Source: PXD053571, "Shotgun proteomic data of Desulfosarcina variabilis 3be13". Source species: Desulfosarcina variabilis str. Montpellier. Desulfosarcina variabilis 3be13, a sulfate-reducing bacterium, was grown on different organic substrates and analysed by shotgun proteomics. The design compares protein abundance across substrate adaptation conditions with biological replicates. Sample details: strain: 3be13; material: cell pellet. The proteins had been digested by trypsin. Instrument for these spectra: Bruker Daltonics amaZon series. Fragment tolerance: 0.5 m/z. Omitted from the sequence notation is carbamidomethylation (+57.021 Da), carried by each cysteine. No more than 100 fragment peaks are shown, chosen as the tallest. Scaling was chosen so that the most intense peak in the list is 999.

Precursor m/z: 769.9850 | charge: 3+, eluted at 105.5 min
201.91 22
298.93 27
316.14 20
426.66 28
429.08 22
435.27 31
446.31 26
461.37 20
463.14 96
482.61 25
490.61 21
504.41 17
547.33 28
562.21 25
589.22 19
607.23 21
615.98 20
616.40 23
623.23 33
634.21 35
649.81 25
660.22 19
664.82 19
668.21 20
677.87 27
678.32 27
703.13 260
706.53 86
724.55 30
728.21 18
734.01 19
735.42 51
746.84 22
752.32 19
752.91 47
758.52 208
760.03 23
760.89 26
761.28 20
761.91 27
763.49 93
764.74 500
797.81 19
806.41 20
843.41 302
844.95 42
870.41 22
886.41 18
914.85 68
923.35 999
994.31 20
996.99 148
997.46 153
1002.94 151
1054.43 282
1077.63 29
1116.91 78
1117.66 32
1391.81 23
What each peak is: [(426.66, "y7++"), (547.33, "y9++"), (677.87, "y12++"), (706.53, "y13++"), (843.41, "y16++"), (923.35, "y17++"), (996.99, "y18++"), (1054.43, "y19++"), (703.13, "y19+++"), (201.91, "b2+"), (316.14, "b3+"), (463.14, "b4+"), (623.23, "b5+"), (1002.94, "b19++"), (435.27, "a4+"), (763.49, "y15++ or b15-H2O++")]
What it could be:
  SNNFCCGGGGGFLQSGFKEER (very high)
Modified residues: only the fixed ones | Elemental formula: C96H142N30O33S2 | Theoretical neutral mass: 2306.9797 Da | Mass error: -20.1 ppm | Share of listed intensity explained: 57% | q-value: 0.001 | Protein match: Oxidoreductase (DSCO28_12570, A0A5K7ZII2) | Location: 338-358